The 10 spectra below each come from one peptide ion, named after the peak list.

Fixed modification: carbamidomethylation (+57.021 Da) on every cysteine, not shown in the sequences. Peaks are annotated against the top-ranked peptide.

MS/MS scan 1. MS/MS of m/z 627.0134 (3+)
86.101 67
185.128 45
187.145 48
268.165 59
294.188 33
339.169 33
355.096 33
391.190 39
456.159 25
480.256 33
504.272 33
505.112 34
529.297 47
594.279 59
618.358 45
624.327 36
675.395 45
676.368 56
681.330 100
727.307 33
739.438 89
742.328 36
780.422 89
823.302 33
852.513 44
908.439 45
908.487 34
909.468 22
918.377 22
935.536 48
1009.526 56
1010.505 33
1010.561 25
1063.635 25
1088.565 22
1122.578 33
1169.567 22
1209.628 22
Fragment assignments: 480.256 -> y3 +WFK | 681.330 -> y5 +SN | 1009.526 -> y8 +TQV | 1122.578 -> y9 +L | 1209.628 -> y10 +S | 185.128 -> b2 +LA | 268.165 -> b3-H2O | 739.438 -> b8-H2O | 852.513 -> b9-H2O
Call: LATLTGLSLTQVSNWFK (90%)

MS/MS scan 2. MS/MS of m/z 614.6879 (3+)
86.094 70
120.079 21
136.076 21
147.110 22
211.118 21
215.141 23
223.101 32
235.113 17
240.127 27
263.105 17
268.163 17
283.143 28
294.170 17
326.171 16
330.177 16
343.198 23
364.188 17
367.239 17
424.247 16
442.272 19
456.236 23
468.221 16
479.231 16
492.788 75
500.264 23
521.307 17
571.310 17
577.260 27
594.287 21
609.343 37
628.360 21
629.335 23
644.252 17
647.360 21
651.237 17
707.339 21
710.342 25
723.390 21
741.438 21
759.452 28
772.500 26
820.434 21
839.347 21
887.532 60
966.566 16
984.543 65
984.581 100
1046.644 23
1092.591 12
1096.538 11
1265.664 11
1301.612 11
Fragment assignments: 772.500 -> y7 | 887.532 -> y8 +D | 984.581 -> y9 +P | 492.788 -> y9^2 | 215.141 -> b2 +TL | 343.198 -> b3 +Q | 442.272 -> b4 +V | 759.452 -> b7 +FGI | 966.566 -> y9-H2O | 326.171 -> b3-NH3 | 628.360 -> b6-H2O | 629.335 -> b6-NH3 | 741.438 -> b7-H2O | 367.239 -> int(GIVP) | 86.094 -> imm. L/I | 120.079 -> imm. F
Call: TLQVFGIVPDGTLQLLK (90%)

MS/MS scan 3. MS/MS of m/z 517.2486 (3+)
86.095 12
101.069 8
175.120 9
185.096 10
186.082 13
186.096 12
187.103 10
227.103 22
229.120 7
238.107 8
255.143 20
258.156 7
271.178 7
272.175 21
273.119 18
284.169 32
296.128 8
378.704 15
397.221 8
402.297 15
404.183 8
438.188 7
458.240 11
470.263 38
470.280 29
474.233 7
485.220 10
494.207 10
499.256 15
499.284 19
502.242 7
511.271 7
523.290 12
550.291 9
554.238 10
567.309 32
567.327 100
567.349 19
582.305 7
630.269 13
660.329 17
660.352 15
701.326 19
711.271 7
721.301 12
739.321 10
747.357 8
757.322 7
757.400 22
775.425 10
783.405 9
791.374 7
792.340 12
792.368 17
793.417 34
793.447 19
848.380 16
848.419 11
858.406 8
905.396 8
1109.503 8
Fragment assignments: 175.120 -> y1 +R | 272.175 -> y2 +P | 470.280 -> y4 +PT | 567.327 -> y5 +P | 284.169 -> y5^2 | 793.417 -> y7 +PE | 397.221 -> y7^2 | 1109.503 -> y11 | 273.119 -> b3 +GQS | 757.322 -> b9 | 255.143 -> y2-NH3 | 550.291 -> y5-NH3 | 775.425 -> y7-H2O
Call: GQSPAGDGSPEPPTPR (90%)

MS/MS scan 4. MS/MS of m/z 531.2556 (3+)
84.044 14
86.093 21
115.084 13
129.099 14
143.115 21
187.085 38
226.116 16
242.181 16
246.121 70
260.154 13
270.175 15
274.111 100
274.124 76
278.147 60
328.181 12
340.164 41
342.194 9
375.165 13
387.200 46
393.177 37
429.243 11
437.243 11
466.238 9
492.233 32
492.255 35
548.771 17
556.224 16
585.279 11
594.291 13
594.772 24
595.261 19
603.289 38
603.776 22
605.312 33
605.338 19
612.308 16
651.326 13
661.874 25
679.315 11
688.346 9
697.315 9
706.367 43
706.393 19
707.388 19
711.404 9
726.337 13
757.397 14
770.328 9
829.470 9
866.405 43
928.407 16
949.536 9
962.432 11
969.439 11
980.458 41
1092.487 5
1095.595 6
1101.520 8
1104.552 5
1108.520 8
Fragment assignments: 393.177 -> y3 +DMK | 492.255 -> y4 +V | 605.338 -> y5 +L | 706.393 -> y6 +T | 866.405 -> y7 +C | 980.458 -> y8 +N | 1108.520 -> y9 +Q | 603.289 -> y10^2 +P | 274.124 -> b2 +SW | 387.200 -> b3 +L | 612.308 -> b5 +PQ | 375.165 -> y3-H2O | 962.432 -> y8-H2O | 594.291 -> y10-H2O^2 | 594.772 -> y10-NH3^2 | 651.326 -> y11-NH3^2 | 466.238 -> b4-H2O | 969.439 -> b8-H2O | 246.121 -> a2 | 340.164 -> int(PQN) | 84.044 -> imm. Q-NH3 | 86.093 -> imm. L/I
Call: SWLPQNCTLVDMK (99%)

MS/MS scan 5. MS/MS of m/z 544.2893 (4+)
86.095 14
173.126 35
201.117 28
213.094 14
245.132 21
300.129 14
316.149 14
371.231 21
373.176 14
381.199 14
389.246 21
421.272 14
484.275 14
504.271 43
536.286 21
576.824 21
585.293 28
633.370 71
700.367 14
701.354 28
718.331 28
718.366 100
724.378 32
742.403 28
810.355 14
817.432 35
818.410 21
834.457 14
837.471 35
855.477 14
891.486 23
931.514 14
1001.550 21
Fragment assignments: 389.246 -> y3 +LTR | 633.370 -> y5 +PF | 834.457 -> y7 +SN | 891.486 -> y8 +G | 371.231 -> b3 +EIK | 742.403 -> b6 +LEE | 855.477 -> b7 +L | 817.432 -> y7-NH3 | 724.378 -> b6-H2O | 837.471 -> b7-H2O | 576.824 -> b10-H2O^2 | 373.176 -> int(DSLG) | 86.095 -> imm. L/I
Call: EIKLEELIDSLGSNPFLTR (90%)

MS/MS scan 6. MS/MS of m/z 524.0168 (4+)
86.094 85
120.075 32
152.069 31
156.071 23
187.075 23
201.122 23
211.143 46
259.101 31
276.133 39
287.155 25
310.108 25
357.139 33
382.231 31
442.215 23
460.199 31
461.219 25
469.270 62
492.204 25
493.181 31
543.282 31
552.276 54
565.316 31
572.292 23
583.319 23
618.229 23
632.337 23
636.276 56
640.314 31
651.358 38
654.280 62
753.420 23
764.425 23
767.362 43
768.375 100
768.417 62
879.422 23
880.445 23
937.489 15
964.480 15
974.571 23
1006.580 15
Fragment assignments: 469.270 -> y4 | 583.319 -> y5 +N | 654.280 -> b7 | 767.362 -> b8 +L | 880.445 -> b9 +L | 565.316 -> y5-H2O | 879.422 -> y8-NH3 | 492.204 -> b5-H2O | 461.219 -> int(FQGQ) | 86.094 -> imm. L/I
Call: EPAPDSGLLGLFQGQNSLLH (90%)

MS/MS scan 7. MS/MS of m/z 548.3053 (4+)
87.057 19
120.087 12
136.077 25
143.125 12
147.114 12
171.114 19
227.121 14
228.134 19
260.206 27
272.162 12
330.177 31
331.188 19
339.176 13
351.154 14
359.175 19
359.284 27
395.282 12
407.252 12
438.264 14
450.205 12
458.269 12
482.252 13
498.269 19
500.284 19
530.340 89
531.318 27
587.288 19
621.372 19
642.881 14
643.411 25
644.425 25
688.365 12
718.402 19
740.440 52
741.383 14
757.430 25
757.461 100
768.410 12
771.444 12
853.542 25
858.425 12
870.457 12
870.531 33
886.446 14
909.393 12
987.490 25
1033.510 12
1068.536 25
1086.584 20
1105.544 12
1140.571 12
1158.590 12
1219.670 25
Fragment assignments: 147.114 -> y1 +K | 530.340 -> y5 | 643.411 -> y6 +L | 757.461 -> y7 +N | 870.531 -> y8 +I | 1219.670 -> y11 +DAY | 171.114 -> b2 +AV | 272.162 -> b3 +T | 500.284 -> b5 +LD | 858.425 -> b8 +PNF | 740.440 -> y7-NH3 | 482.252 -> b5-H2O | 1068.536 -> b10-H2O | 1140.571 -> b11-NH3 | 228.134 -> int(IN) | 359.175 -> int(PNF) | 587.288 -> int(PNFLD) | 136.077 -> imm. Y
Call: AVTLDPNFLDAYINLGNVLK (90%)

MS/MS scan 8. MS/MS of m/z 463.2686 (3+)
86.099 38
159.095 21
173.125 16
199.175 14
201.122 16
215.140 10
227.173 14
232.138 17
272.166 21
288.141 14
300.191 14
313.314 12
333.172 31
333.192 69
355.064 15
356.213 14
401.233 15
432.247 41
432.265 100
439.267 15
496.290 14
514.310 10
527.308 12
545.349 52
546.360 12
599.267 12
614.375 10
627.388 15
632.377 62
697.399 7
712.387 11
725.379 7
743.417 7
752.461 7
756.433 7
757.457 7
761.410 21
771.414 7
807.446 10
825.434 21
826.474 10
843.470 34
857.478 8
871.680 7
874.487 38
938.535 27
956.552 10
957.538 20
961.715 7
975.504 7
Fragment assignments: 232.138 -> y2 +GR | 333.192 -> y3 +T | 432.265 -> y4 +V | 545.349 -> y5 +L | 632.377 -> y6 +S | 761.410 -> y7 +E | 874.487 -> y8 +L | 227.173 -> b2 +LL | 514.310 -> b4 +WT | 627.388 -> b5 +L | 756.433 -> b6 +E | 843.470 -> b7 +S | 956.552 -> b8 +L | 614.375 -> y6-H2O | 743.417 -> y7-H2O | 857.478 -> y8-NH3 | 957.538 -> y9-H2O | 496.290 -> b4-H2O | 938.535 -> b8-H2O | 215.140 -> int(TL) | 86.099 -> imm. L/I | 159.095 -> imm. W
Call: LLWTLESLVTGR (99%)

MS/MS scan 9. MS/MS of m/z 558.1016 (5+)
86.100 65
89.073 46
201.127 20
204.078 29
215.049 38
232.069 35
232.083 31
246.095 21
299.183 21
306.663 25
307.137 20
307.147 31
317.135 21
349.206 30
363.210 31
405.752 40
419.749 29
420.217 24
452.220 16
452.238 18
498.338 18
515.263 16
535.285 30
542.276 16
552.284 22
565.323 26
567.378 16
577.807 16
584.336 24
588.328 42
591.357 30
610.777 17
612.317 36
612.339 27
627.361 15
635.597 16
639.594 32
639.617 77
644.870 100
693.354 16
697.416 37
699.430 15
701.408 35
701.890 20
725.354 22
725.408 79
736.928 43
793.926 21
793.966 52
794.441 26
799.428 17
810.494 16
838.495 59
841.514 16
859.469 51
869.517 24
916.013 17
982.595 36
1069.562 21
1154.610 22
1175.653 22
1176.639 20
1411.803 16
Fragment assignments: 307.147 -> y2 +CK | 1175.653 -> y9 | 588.328 -> y9^2 | 644.870 -> y10^2 +L | 701.408 -> y11^2 +L | 736.928 -> y12^2 +A | 793.966 -> y13^2 +N | 859.469 -> y14^2 +M | 916.013 -> y15^2 +L | 1069.562 -> b9 | 535.285 -> b9^2 | 693.354 -> b12^2 +MNA | 204.078 -> a2 | 515.263 -> int(TREQ) | 612.317 -> int(PTREQ) | 86.100 -> imm. L/I
Call: ACPTREQLLMNALLYLRSHVLCK (90%)

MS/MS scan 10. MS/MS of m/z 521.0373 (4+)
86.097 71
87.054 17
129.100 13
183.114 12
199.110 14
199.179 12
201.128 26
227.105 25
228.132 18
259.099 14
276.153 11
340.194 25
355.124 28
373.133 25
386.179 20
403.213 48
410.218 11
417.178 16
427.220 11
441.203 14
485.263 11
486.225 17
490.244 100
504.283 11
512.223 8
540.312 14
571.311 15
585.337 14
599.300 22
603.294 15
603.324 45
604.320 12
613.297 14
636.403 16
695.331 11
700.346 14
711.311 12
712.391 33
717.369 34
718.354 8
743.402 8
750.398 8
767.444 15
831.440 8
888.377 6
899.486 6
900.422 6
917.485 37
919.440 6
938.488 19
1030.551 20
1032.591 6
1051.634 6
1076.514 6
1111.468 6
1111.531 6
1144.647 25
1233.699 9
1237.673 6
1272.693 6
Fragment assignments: 490.244 -> y4 | 603.324 -> y5 +L | 717.369 -> y6 +N | 917.485 -> y8 +SL | 1272.693 -> y11 +ELL | 485.263 -> b4 | 599.300 -> b5 +N | 712.391 -> b6 +I | 938.488 -> b8 +PE | 386.179 -> y3-NH3 | 700.346 -> y6-NH3 | 199.179 -> a2 | 571.311 -> a5 | 199.110 -> int(PE-CO) | 227.105 -> int(PE) | 486.225 -> int(IEEN) | 86.097 -> imm. L/I
Call: IIEENIPELLSLNLSNNR (99%)

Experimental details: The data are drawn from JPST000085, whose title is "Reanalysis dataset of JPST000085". The sample material stems from Homo sapiens. Digested with trypsin. Instrument of acquisition: TripleTOF 5600.